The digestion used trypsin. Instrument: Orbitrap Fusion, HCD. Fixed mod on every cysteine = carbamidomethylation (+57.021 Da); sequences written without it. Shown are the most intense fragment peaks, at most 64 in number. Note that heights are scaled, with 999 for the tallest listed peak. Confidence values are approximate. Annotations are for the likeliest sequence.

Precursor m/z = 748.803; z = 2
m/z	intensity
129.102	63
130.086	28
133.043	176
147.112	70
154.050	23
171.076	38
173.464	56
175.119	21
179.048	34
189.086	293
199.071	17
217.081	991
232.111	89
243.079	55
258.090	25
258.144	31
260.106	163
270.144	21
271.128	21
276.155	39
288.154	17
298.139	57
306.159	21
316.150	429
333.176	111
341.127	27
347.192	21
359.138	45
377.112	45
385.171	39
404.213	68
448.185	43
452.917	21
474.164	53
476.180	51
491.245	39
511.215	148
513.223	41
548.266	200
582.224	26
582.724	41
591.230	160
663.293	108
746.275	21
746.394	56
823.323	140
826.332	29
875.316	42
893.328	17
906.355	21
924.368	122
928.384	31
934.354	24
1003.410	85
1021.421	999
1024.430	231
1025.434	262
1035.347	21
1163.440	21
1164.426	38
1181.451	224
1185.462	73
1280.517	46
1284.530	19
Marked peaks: 147.11 y1 +K, 276.16 y2 +E, 347.19 y3 +A, 404.21 y4 +G, 491.25 y5 +S, 548.27 y6 +G, 663.29 y7 +D, 823.32 y8 +C, 924.37 y9 +T, 1021.42 y10 +P, 511.22 y10++, 1181.45 y11 +C, 591.23 y11++, 1280.52 y12 +V, 217.08 b2 +SE, 316.15 b3 +V, 476.18 b4 +C, 129.10 y1-H2O, 130.09 y1-NH3, 258.14 y2-H2O, 906.36 y9-H2O, 1003.41 y10-H2O, 1163.44 y11-H2O, 1164.43 y11-NH3, 582.22 y11-H2O++, 199.07 b2-H2O, 298.14 b3-H2O, 189.09 a2, 288.15 a3, 448.19 a4, 232.11 int VC-CO, 258.09 int CP, 260.11 int VC, 341.13 int CPT-H2O, 359.14 int CPT, 377.11 int TCD, 474.16 int PTCD, 133.04 immonium C(cam)
Peptide matches:
* SEVCPTCDGSGAEK [99%]
Elemental formula: C57H93N17O26S2
Theoretical neutral mass: 1495.5919 Da
Share of listed intensity explained: 79%
Bond coverage: 12 of 13
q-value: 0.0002
Order not fixed by the main ion series: S1-E2